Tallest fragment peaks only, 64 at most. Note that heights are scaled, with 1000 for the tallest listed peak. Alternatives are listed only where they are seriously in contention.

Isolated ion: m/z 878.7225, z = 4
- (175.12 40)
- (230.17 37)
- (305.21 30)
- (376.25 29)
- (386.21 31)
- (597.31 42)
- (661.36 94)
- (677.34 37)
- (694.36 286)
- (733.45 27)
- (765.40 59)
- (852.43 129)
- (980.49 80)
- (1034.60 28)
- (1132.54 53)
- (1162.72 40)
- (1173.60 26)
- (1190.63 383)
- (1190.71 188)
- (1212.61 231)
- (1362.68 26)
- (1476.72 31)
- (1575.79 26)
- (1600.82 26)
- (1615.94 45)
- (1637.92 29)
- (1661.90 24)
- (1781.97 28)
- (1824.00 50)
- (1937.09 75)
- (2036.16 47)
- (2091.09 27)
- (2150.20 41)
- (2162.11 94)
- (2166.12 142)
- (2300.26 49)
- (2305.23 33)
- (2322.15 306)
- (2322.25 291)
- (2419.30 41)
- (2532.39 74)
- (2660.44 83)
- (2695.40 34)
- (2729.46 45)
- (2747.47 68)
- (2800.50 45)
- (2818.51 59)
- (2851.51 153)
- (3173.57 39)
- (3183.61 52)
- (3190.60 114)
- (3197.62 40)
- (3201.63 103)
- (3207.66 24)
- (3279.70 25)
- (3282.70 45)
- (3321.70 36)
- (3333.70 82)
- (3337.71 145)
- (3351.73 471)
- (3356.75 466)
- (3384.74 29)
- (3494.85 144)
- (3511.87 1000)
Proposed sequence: unassigned
Measured neutral mass: 3510.861 Da

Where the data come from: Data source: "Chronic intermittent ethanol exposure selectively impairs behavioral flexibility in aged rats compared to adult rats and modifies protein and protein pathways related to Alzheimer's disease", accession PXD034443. The origin of the sample is Rattus norvegicus. Recorded for this sample: material: hippocampus; time: young adult (8 weeks old at start); tmt mix: ethanol gavage and water gavage rats; fraction: 13. Digestion enzyme: trypsin. Instrument used: Q Exactive HF.